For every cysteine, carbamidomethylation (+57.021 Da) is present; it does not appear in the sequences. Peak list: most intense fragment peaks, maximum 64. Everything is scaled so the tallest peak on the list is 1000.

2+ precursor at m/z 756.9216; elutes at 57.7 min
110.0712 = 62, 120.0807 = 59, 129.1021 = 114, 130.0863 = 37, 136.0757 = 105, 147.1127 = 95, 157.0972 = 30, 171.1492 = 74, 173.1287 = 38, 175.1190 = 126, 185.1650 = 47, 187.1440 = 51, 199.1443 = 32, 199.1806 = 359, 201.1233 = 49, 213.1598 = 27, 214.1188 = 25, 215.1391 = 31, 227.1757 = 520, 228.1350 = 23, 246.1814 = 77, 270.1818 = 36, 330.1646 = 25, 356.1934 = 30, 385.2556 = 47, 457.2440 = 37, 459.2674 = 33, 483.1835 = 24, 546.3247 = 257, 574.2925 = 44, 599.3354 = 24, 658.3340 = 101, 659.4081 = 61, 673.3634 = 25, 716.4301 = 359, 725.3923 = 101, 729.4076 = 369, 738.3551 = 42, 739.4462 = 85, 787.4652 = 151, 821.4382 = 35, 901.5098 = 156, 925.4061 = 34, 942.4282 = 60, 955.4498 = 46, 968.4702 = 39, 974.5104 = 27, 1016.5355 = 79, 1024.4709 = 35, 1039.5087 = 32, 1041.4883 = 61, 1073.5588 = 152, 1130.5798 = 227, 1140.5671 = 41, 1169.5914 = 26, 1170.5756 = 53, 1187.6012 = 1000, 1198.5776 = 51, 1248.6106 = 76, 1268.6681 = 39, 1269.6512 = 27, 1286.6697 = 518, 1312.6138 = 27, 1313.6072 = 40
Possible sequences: {"LLVGGGDNAGISNVVK": "very strong"}
Mods: none; Calculated mass: 1511.8308 Da; Share of listed intensity explained: 70%; Backbone bonds with an ion: 12 of 15; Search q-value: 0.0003; Stretches of unproven order: S12-V14
Annotated peaks:
110.0712 = 62 none, 120.0807 = 59 none, 129.1021 = 114 y1-H2O, 130.0863 = 37 y1-NH3, 136.0757 = 105 none, 147.1127 = 95 y1, 157.0972 = 30 int VG, 171.1492 = 74 int VV-CO, 173.1287 = 38 int IS-CO, 175.1190 = 126 none, 185.1650 = 47 int LV-CO, 187.1440 = 51 none, 199.1443 = 32 int VV, 199.1806 = 359 a2, 201.1233 = 49 int IS, 213.1598 = 27 int LV, 214.1188 = 25 int NV, 215.1391 = 31 none, 227.1757 = 520 b2, 228.1350 = 23 none, 246.1814 = 77 y2, 270.1818 = 36 int LVG, 330.1646 = 25 none, 356.1934 = 30 int NAGI, 385.2556 = 47 none, 457.2440 = 37 none, 459.2674 = 33 none, 483.1835 = 24 none, 546.3247 = 257 y5, 574.2925 = 44 none, 599.3354 = 24 none, 658.3340 = 101 none, 659.4081 = 61 y6, 673.3634 = 25 none, 716.4301 = 359 y7, 725.3923 = 101 none, 729.4076 = 369 none, 738.3551 = 42 none, 739.4462 = 85 none, 787.4652 = 151 y8, 821.4382 = 35 none, 901.5098 = 156 y9, 925.4061 = 34 none, 942.4282 = 60 none, 955.4498 = 46 none, 968.4702 = 39 none, 974.5104 = 27 none, 1016.5355 = 79 y10, 1024.4709 = 35 none, 1039.5087 = 32 none, 1041.4883 = 61 none, 1073.5588 = 152 y11, 1130.5798 = 227 y12, 1140.5671 = 41 none, 1169.5914 = 26 y13-H2O, 1170.5756 = 53 y13-NH3, 1187.6012 = 1000 y13, 1198.5776 = 51 none, 1248.6106 = 76 none, 1268.6681 = 39 y14-H2O, 1269.6512 = 27 y14-NH3, 1286.6697 = 518 y14, 1312.6138 = 27 none, 1313.6072 = 40 none

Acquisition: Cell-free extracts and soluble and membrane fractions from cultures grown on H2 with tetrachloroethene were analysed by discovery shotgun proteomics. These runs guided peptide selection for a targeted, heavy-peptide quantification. Proteins were proteolysed with trypsin. The mass spectrometer was Orbitrap Exploris 480.